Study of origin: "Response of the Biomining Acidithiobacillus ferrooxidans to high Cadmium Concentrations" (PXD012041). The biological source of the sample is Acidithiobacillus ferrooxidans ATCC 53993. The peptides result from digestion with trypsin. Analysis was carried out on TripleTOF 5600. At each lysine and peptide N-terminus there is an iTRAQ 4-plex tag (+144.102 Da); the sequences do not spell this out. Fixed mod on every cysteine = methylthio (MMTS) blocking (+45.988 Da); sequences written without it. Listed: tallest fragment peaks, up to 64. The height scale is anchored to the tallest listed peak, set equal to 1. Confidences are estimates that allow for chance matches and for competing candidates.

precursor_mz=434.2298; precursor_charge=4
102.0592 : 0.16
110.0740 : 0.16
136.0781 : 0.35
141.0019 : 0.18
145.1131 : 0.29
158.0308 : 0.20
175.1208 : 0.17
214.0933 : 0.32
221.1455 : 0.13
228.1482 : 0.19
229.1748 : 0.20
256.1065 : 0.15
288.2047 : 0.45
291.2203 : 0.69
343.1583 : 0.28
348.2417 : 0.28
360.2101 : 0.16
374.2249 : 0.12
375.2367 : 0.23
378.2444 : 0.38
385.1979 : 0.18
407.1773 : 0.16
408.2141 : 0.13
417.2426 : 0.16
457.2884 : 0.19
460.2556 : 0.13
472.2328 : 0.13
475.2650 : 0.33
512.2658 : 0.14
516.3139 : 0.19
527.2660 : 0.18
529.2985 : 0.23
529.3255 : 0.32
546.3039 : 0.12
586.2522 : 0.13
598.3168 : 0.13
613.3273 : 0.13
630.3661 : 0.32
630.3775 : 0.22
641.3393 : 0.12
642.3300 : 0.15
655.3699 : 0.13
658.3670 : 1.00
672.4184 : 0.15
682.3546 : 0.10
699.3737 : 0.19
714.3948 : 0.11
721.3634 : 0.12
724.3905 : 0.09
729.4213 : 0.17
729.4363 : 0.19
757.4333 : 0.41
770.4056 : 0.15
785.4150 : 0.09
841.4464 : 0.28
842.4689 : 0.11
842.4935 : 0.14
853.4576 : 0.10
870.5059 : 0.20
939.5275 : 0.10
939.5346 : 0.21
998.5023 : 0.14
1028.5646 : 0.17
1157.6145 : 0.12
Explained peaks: 288.2047 y2 | 841.4464 y7-NH3 | 516.3139 y4 | 175.1208 y1 | 1028.5646 y9 | 417.2426 y3 | 672.4184 y5 | 642.3300 b4-CH4SO | 770.4056 y6-NH3 | 998.5023 b8-CH4SO | 1157.6145 y10
Peptide candidates:
1) M[Oxidation]EREGLADRVEIR	0.90
Formula: C68[13C]3H124N23[15N]O24S
Calculated mass: 1732.9012 Da
Error: -6.4 ppm
Explained intensity: 16%
Bond coverage: 7 of 12
Precursor neutral mass: 1732.890 Da
Residues the ladder does not order: M1-R3, G5-D8